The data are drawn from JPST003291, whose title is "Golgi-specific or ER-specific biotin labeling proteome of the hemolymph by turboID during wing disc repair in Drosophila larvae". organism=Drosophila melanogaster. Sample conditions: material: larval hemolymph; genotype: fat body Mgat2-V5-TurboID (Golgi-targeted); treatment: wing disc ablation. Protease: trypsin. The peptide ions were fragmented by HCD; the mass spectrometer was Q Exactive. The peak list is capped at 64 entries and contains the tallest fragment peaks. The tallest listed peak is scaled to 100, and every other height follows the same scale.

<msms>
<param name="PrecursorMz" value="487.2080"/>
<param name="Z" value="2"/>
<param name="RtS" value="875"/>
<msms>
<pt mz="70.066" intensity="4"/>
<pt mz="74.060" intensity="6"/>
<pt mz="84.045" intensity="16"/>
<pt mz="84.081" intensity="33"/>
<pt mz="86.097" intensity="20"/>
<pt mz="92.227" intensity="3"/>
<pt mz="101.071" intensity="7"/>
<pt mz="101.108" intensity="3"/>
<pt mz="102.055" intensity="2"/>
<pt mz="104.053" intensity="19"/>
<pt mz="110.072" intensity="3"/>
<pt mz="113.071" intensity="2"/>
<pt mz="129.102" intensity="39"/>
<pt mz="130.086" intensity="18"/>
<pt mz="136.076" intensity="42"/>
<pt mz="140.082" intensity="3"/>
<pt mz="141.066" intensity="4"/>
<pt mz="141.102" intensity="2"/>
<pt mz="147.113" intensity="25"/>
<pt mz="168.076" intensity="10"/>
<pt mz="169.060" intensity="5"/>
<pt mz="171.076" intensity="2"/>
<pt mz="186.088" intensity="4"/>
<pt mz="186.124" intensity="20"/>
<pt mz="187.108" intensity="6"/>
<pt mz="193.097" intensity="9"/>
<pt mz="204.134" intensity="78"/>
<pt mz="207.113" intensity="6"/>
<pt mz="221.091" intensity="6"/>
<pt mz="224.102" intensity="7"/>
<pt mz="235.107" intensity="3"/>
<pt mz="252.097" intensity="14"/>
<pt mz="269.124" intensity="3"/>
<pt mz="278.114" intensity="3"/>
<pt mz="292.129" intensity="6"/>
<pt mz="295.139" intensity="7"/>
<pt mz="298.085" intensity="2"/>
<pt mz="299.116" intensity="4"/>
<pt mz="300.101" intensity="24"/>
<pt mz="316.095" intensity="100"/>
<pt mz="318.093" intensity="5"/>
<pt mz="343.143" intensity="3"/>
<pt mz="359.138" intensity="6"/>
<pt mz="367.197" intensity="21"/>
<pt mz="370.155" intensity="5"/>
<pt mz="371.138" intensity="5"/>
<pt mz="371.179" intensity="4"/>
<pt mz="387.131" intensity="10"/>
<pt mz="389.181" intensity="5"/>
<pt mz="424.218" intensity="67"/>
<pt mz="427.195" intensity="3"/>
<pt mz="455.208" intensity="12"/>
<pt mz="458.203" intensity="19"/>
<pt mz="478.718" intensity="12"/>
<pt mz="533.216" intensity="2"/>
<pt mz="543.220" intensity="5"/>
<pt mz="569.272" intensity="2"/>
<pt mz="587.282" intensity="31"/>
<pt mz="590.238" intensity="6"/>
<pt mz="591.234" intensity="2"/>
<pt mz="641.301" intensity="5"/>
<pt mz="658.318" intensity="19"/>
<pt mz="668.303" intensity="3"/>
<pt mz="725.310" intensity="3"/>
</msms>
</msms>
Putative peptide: [Gln->pyro-Glu]-QGM[Oxidation]AYGYGK (confidence 0.99)
Calculated mass: 972.4011 Da | Precursor mass error: +0.3 ppm | Backbone bonds with an ion: 7 of 8 | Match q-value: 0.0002 | Protein match: Larval serum protein 1 alpha chain (Lsp1alpha, P11995) | Residues: 214-222 | Measured neutral mass: 972.401 Da
Explained peaks: 84.045 is a1, 84.081 is immonium K-NH3, 101.071 is immonium Q, 101.108 is immonium K, 104.053 is immonium M, 129.102 is y1-H2O, 130.086 is y1-NH3, 136.076 is immonium Y, 141.066 is a2, 147.113 is y1, 169.060 is b2, 186.124 is y2-H2O, 187.108 is y2-NH3, 193.097 is int(YG-CO), 204.134 is y2, 207.113 is int(AY-CO), 221.091 is int(YG), 235.107 is int(AY), 252.097 is b3-CH4SO, 278.114 is int(GYG), 292.129 is int(AYG), 298.085 is b3-H2O, 316.095 is b3, 359.138 is a4, 367.197 is y3, 387.131 is b4, 424.218 is y4, 455.208 is p-CH4SO^2, 543.220 is b6-CH4SO, 587.282 is y5, 658.318 is y6